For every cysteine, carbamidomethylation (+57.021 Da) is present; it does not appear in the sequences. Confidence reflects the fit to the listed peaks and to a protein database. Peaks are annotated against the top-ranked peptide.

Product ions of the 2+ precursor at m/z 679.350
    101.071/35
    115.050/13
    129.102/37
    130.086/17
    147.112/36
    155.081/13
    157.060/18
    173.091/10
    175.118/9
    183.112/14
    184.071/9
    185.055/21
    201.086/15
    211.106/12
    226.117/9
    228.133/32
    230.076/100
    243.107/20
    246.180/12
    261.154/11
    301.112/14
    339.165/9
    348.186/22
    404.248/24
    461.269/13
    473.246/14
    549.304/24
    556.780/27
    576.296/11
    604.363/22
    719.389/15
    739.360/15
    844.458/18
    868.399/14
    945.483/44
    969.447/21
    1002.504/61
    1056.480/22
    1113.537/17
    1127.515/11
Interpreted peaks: 101.07 Q immonium | 129.10 y1-H2O | 130.09 y1-NH3 | 147.11 y1 | 211.11 b2-NH3 | 228.13 b2 | 246.18 y2 | 339.17 b3-NH3 | 404.25 y4 | 473.25 y9++ | 556.78 y11-H2O++ | 604.36 y6 | 719.39 y7 | 945.48 y9 | 1002.50 y10 | 1113.54 y11-NH3
Best hit: LNQGPEDSISAVK
P(correct): 0.99
PTMs: none | Intensity explained: 48% | Bond coverage: 8 of 12 | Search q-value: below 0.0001 | Protein's organism: Sparus aurata | Observed mass: 1356.685 Da | Stretches of unproven order: L1-N2, P5-E6, S8-I9, S10-A11

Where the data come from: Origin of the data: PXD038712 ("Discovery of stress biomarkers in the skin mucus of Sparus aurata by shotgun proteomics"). The specimen is from Sparus aurata. Sample conditions: material: skin mucus; treatment: hypoxia. Protease: trypsin. The peptides were measured on Q Exactive.